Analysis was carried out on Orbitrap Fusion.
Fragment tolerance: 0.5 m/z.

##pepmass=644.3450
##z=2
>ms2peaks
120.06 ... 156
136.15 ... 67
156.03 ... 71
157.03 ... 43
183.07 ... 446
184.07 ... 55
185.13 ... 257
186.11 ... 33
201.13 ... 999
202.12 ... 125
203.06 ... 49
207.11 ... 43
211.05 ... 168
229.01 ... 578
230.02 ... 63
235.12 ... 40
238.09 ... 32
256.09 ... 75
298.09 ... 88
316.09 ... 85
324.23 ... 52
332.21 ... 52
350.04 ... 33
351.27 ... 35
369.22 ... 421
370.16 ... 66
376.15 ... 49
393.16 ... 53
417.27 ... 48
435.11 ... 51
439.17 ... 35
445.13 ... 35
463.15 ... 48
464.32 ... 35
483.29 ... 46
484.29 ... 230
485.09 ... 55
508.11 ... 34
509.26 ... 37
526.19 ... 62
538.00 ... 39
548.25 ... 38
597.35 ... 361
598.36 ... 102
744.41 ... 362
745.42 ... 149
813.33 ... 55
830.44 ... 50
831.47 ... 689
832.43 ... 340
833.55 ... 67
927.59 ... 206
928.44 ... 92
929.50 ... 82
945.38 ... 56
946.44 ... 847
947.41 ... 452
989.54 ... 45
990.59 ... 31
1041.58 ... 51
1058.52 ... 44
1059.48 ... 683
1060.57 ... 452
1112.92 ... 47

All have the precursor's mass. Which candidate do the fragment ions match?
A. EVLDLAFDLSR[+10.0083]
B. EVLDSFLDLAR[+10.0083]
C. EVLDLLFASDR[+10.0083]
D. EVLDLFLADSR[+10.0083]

(B)
Matched b and y ions stand at 6 for A, 10 for B, 6 for C and 6 for D.

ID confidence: confident, 99%
What each peak is: {"185.13": "y1", "256.09": "y2", "369.22": "y3", "484.29": "y4", "597.35": "y5", "744.41": "y6", "831.47": "y7", "946.44": "y8", "1059.48": "y9", "229.01": "b2", "238.09": "y2-18", "351.27": "y3-18", "813.33": "y7-18", "1041.58": "y9-18", "211.05": "b2-18", "324.23": "b3-18", "439.17": "b4-18", "526.19": "b5-18", "201.13": "a2", "120.06": "immonium F", "370.16": "y3 13C", "485.09": "y4 13C", "598.36": "y5 13C", "745.42": "y6 13C", "832.43": "y7 13C", "947.41": "y8 13C", "1060.57": "y9 13C"}